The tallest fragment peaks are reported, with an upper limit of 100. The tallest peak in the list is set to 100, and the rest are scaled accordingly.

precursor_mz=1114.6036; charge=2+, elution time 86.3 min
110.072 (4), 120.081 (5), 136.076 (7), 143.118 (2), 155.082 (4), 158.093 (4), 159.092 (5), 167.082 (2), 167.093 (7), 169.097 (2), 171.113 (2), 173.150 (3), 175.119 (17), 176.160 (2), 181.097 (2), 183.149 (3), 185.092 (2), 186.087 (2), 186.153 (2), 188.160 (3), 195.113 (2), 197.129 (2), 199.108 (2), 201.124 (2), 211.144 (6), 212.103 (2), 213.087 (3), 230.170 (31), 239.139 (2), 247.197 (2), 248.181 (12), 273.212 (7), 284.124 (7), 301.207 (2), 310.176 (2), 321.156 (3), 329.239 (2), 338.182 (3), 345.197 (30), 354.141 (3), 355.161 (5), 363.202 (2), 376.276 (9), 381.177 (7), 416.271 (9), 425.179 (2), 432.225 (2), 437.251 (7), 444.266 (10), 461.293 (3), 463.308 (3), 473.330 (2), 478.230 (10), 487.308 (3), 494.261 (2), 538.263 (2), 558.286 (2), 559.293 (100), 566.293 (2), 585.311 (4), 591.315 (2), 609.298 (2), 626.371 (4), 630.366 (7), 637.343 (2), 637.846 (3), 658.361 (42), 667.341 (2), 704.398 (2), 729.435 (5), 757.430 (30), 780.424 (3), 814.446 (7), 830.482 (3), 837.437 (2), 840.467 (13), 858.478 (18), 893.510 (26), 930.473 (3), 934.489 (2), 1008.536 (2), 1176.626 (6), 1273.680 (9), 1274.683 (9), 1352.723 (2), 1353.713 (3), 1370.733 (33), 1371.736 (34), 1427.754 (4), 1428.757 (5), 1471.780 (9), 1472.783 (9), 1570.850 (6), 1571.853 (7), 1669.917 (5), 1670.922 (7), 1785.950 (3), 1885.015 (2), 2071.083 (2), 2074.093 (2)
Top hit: [+229.1629]-DVDVVTPPPADILTEVYR
Est. probability: 99%
PTMs: a TMT 6/10/11-plex tag on the N-terminus; Chemical formula: C98[13C]4H163N22[15N]O32; Calculated mass: 2227.1939 Da; Mass error: -0.6 ppm; Matched intensity: 77%; Cleavages seen: 16 of 17; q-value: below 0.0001; Protein's organism: Synechococcus elongatus
Matched peaks: 136.076 = imm(Y); 158.093 = y1-NH3; 169.097 = internal PA; 171.113 = internal TP-CO; 175.119 = y1; 181.097 = internal TP-H2O; 195.113 = internal PP; 199.108 = internal TP; 201.124 = internal VT; 230.170 = intact tag; 284.124 = internal PAD; 321.156 = y2-NH3; 338.182 = y2; 345.197 = b1; 363.202 = internal PPPA; 381.177 = internal PPAD; 416.271 = a2; 437.251 = y3; 444.266 = b2; 478.230 = internal PPPAD; 494.261 = internal PPADI; 559.293 = b3; 566.293 = y4; 591.315 = internal PPPADI; 630.366 = a4; 637.343 = y11²⁺; 637.846 = y11²⁺+i; 658.361 = b4; 667.341 = y5; 729.435 = a5; 757.430 = b5; 780.424 = y6; 830.482 = a6; 840.467 = b6-H2O; 858.478 = b6; 893.510 = y7; 1008.536 = y8; 1176.626 = y10; 1273.680 = y11; 1274.683 = y11+i; 1352.723 = y12-H2O; 1353.713 = y12-NH3; 1370.733 = y12; 1371.736 = y12+i; 1471.780 = y13; 1472.783 = y13+i; 1570.850 = y14; 1571.853 = y14+i; 1669.917 = y15; 1670.922 = y15+i

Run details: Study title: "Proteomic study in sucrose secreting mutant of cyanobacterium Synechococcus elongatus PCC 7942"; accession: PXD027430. Derived from Synechococcus elongatus PCC 7942 = FACHB-805. Sample conditions: strain: PCC 7942. Proteins were digested with trypsin. Analysis was carried out on Q Exactive HF.